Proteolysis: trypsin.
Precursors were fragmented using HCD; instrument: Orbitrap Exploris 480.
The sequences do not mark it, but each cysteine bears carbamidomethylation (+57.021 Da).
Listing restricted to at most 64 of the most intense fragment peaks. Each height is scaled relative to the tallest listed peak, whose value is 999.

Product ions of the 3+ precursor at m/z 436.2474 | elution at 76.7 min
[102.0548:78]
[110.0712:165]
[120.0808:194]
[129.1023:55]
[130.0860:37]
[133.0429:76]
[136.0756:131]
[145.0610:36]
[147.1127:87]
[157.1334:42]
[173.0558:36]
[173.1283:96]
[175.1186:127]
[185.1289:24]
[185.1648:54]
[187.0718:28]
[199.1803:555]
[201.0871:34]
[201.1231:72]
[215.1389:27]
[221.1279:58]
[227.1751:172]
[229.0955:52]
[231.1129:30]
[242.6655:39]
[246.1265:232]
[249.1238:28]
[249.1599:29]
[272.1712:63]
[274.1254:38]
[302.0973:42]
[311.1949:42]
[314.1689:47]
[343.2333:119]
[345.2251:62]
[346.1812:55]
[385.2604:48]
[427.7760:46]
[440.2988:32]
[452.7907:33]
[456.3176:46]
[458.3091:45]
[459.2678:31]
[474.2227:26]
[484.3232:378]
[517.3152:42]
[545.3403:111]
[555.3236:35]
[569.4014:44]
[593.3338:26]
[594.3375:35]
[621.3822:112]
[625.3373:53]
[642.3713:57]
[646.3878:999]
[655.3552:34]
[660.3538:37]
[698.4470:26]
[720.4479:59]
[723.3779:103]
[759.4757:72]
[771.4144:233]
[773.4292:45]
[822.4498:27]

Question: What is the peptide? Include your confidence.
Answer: CLEAIVHPLVR (very high)

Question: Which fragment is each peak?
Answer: y1 175.12; y4 484.32; y4(2+) 242.67; y5 621.38; y5(2+) 311.19; y6 720.45; y8(2+) 452.79; y9(2+) 517.32; b2 274.13; a1 133.04; a2 246.13; internal LEA 314.17; immonium E 102.05; immonium H 110.07
Further peaks fit a co-eluting peptide: LITSLGIR [z=2] - b2 227.18; y3 345.23; y4 458.31; y5 545.34; y6 646.39; b7 698.45; y7 759.48